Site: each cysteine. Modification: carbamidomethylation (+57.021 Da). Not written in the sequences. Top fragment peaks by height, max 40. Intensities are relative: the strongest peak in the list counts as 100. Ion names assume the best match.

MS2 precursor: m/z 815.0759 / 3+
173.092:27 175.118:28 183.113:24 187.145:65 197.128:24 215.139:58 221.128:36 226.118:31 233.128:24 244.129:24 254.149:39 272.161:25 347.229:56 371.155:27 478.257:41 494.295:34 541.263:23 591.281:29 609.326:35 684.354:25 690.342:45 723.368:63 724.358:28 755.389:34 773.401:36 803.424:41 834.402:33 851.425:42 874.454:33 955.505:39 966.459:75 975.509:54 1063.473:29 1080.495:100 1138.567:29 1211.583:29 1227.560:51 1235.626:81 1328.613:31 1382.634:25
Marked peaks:
| m/z | ion |
|---|---|
| 173.09 | int TA |
| 187.15 | a2 |
| 197.13 | b2-18 |
| 215.14 | b2 |
| 226.12 | int TAA-18 |
| 244.13 | int TAA |
| 254.15 | b3-18 |
| 272.16 | b3 |
| 347.23 | y3 |
| 494.30 | y4 |
| 609.33 | y5 |
| 684.35 | b7-18 |
| 723.37 | y6 |
| 755.39 | b8-18 |
| 773.40 | b8 |
| 834.40 | y7-17 |
| 851.43 | y7 |
| 955.51 | b10-18 |
| 966.46 | y8 |
| 1063.47 | y9-17 |
| 1080.50 | y9 |
| 1227.56 | y10 |
| 1328.61 | y11 |
| 1382.63 | y12-17 |
Call: LTGTETVAVTAATFNDQNDFTVK
Posterior probability: 90%
PTMs: none; Elemental formula: C106H167N27O39; Calculated mass: 2442.1914 Da; Explained intensity: 64%; Backbone bonds with an ion: 12 of 22; Protein's organism: Dreissena polymorpha; Measured neutral mass: 2442.206 Da; Residues the ladder does not order: L1-T2, T4-A8, V9-A12, T21-K23

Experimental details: The analysed material came from Dreissena polymorpha. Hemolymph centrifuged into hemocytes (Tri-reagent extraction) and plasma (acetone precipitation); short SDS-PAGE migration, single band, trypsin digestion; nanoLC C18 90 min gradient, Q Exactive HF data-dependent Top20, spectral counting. For digestion, trypsin was used. Acquisition instrument: Q Exactive HF.